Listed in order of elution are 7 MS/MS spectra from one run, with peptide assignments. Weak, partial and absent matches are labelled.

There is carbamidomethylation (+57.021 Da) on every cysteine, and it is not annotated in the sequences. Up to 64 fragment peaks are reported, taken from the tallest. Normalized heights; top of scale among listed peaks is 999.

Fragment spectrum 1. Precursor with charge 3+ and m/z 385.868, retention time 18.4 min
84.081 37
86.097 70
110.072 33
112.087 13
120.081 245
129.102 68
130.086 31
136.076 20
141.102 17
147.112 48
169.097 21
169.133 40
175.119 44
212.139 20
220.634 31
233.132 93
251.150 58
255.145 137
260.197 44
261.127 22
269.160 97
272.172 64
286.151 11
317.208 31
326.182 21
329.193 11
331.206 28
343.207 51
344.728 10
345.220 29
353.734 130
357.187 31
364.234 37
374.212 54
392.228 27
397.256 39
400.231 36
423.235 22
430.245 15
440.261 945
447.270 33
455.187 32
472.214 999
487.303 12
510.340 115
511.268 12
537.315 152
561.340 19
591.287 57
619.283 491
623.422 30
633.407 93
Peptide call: none found

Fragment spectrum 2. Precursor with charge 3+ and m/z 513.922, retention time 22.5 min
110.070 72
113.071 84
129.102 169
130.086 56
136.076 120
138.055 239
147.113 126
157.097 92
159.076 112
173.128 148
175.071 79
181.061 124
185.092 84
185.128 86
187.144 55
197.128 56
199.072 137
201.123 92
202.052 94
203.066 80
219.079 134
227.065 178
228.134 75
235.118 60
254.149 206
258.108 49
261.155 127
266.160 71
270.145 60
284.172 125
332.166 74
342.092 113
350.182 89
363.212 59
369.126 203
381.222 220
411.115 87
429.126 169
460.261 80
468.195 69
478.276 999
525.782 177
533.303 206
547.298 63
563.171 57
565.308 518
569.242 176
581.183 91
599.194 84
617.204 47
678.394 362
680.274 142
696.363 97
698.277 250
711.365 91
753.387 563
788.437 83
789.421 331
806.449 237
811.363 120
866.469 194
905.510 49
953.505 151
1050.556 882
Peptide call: no confident match
Seems to contain ions of: GTLAM[+15.9949]PSIGYGSNKK, 3+, precursor 513.93. Ions: y1 147.113, b2 159.076, y5 533.303, y6 696.363, y7 753.387, y8 866.469, y9 953.505, y10 1050.556

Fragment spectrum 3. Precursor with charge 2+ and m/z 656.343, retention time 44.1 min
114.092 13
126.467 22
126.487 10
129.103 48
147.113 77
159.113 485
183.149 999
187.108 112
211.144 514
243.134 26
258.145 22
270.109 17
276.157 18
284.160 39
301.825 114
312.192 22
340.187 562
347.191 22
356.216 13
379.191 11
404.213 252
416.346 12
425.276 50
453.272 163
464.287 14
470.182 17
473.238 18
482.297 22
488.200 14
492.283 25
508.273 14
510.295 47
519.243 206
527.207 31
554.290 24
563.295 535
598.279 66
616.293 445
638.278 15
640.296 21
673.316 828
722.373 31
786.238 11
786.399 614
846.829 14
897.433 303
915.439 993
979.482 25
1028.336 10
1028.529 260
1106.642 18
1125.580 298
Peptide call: no peptide assigned

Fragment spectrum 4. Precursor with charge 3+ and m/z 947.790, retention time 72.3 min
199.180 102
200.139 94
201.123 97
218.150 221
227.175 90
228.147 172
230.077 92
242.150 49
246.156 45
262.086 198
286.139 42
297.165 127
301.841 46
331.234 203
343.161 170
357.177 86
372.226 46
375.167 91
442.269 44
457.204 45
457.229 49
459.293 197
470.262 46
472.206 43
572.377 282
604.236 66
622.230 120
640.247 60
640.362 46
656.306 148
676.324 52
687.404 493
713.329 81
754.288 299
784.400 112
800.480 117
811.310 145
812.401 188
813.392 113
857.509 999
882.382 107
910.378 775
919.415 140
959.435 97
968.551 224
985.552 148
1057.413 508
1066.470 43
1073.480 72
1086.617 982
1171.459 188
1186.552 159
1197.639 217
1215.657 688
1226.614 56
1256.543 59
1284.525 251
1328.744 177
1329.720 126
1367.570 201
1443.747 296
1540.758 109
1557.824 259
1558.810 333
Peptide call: none found

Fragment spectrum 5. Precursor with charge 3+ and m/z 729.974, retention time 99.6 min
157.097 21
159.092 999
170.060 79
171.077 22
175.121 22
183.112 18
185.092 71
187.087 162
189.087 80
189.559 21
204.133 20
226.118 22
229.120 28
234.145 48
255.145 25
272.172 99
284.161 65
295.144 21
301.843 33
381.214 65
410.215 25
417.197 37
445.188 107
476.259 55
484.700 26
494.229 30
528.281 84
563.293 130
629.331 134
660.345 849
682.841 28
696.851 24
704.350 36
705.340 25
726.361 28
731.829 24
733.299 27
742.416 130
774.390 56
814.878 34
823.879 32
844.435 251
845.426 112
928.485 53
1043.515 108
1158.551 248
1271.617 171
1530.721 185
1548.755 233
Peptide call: none found

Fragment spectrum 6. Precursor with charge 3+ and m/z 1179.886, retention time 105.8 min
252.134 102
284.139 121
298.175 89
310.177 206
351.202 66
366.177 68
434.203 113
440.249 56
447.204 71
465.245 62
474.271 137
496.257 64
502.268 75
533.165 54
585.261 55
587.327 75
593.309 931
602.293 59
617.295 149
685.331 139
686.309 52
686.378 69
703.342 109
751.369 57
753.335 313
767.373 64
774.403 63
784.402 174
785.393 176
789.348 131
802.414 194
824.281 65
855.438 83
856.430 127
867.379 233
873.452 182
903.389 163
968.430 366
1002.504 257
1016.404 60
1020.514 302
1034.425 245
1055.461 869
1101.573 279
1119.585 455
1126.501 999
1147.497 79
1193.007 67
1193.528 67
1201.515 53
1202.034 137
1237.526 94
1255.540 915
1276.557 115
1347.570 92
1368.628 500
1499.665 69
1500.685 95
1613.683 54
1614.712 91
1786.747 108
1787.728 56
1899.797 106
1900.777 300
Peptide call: no confident match

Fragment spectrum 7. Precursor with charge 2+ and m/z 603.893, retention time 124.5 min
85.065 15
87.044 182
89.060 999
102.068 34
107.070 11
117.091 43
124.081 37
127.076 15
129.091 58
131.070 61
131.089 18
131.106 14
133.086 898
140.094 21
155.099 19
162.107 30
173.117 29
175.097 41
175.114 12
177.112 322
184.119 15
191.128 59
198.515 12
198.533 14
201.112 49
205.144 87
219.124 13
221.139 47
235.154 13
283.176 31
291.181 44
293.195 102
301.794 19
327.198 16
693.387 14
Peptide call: no reliable match

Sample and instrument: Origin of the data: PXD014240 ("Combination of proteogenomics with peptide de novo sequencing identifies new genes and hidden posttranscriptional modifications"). The sample derives from Sordaria macrospora. Conditions of this sample: strain: R19027 (wild type); genotype: wild type; genome: PRJNA391581; material: mycelium; time: 7 days; medium: BMM liquid medium; method: trypsin digestion, pH 8. Proteins were proteolysed with trypsin.